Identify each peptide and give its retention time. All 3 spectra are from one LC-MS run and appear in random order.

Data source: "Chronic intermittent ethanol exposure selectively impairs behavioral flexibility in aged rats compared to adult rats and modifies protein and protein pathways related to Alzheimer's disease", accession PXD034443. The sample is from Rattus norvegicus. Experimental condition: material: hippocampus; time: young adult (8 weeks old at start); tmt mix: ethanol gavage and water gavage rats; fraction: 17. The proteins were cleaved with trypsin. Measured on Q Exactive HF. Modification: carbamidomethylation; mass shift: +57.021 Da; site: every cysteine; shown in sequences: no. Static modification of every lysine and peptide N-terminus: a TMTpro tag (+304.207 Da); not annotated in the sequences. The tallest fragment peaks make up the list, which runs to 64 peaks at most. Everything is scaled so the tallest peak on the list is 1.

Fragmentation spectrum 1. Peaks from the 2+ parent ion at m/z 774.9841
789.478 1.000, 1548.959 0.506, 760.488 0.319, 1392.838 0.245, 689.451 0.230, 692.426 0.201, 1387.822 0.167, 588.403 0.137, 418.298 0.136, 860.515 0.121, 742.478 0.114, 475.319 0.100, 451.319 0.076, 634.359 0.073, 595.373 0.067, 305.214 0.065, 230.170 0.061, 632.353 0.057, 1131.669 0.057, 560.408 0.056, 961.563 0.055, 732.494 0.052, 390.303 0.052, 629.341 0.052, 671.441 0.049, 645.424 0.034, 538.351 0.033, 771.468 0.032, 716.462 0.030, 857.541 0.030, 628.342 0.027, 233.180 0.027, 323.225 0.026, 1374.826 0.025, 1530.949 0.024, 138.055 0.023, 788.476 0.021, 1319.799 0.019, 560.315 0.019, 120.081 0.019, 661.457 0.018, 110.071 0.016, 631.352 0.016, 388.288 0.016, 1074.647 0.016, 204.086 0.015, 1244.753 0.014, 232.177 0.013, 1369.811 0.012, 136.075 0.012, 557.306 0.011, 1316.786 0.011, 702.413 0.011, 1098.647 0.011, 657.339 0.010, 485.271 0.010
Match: LGLTAPPGSK [99%]
Annotated peaks: y(5)+ at 789.478 | p+ at 1548.959 | b(5)+ at 760.488 | b(4)+ at 689.451 | y(4)+ at 692.426 | b(3)+ at 588.403 | b(1)+ at 418.298 | y(6)+ at 860.515 | b(5)-H2O+ at 742.478 | b(2)+ at 475.319 | y(1)+ at 451.319 | y(3)+ at 595.373 | whole tag at 305.214 | y(9)+ at 1131.669 | a(3)+ at 560.408 | y(7)+ at 961.563 | a(5)+ at 732.494 | a(1)+ at 390.303 | b(4)-H2O+ at 671.441 | y(2)+ at 538.351 | y(5)-H2O+ at 771.468 | b(6)+ at 857.541 | a(4)+ at 661.457 | y(8)+ at 1074.647 | b(9)+ at 1098.647
tR = 60.0 min

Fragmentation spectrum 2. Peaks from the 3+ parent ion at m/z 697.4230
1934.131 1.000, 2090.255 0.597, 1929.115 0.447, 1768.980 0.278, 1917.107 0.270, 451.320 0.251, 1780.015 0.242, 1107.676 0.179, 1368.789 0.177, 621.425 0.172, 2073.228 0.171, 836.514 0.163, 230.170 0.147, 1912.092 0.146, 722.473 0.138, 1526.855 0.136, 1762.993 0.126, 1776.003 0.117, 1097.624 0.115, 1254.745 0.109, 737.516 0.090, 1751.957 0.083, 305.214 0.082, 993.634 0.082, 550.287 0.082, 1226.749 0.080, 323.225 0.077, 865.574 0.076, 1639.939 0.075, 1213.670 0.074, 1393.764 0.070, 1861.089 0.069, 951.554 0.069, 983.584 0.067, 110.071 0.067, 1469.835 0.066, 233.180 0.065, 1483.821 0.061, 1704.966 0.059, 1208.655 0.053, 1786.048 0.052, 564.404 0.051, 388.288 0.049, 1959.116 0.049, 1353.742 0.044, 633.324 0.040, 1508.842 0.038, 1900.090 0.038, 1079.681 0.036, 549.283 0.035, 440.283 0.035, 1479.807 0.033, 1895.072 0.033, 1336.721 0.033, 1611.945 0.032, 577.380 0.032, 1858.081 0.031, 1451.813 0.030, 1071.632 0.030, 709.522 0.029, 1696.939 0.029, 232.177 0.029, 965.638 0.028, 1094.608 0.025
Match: KQQNFNTGIK [99%]
Annotated peaks: p+ at 2090.255 | y(1)+ at 451.320 | b(4)+ at 1107.676 | b(6)+ at 1368.789 | y(3)+ at 621.425 | y(5)+ at 836.514 | y(4)+ at 722.473 | b(8)+ at 1526.855 | y(7)+ at 1097.624 | b(5)+ at 1254.745 | b(1)+ at 737.516 | whole tag at 305.214 | b(3)+ at 993.634 | a(5)+ at 1226.749 | b(2)+ at 865.574 | b(9)+ at 1639.939 | y(6)+ at 983.584 | b(7)+ at 1469.835 | y(8)-NH3+ at 1208.655 | y(2)+ at 564.404 | y(9)+ at 1353.742 | b(8)-H2O+ at 1508.842 | a(4)+ at 1079.681 | y(9)-NH3+ at 1336.721 | a(9)+ at 1611.945 | b(7)-H2O+ at 1451.813 | a(1)+ at 709.522 | a(3)+ at 965.638
tR = 41.9 min

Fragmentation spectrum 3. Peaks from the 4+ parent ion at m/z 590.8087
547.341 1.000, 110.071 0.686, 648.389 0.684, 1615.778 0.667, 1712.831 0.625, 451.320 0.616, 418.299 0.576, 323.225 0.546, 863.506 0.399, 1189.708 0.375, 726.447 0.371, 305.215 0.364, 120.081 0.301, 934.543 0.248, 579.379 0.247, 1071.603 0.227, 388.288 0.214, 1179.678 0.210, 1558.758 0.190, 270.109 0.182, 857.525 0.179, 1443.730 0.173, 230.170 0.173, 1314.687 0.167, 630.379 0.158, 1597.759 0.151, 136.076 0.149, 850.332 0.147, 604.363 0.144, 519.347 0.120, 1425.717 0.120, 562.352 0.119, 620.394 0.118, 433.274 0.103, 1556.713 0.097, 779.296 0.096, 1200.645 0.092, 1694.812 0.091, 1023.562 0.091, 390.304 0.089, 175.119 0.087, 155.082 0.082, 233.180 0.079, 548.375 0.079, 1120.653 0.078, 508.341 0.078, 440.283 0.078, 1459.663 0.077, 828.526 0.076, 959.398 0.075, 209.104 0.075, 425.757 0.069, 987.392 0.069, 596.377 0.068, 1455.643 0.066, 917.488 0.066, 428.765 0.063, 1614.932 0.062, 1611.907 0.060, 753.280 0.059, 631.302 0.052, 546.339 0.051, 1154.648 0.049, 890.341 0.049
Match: LETPGDENEHAHFQK [99%]
Annotated peaks: b(2)+ at 547.341 | Imm-H at 110.071 | b(3)+ at 648.389 | y(11)+ at 1615.778 | y(12)+ at 1712.831 | y(1)+ at 451.320 | b(1)+ at 418.299 | y(4)+ at 863.506 | y(3)+ at 726.447 | whole tag at 305.215 | Imm-F at 120.081 | y(5)+ at 934.543 | y(2)+ at 579.379 | y(6)+ at 1071.603 | y(10)+ at 1558.758 | internal PGD at 270.109 | y(9)+ at 1443.730 | y(8)+ at 1314.687 | b(3)-H2O+ at 630.379 | y(11)-H2O+ at 1597.759 | a(2)+ at 519.347 | y(9)-H2O+ at 1425.717 | y(2)-NH3+ at 562.352 | a(3)+ at 620.394 | y(7)+ at 1200.645 | y(12)-H2O+ at 1694.812 | a(1)+ at 390.304 | internal PG at 155.082 | internal HA at 209.104 | b(6)+ at 917.488
tR = 38.6 min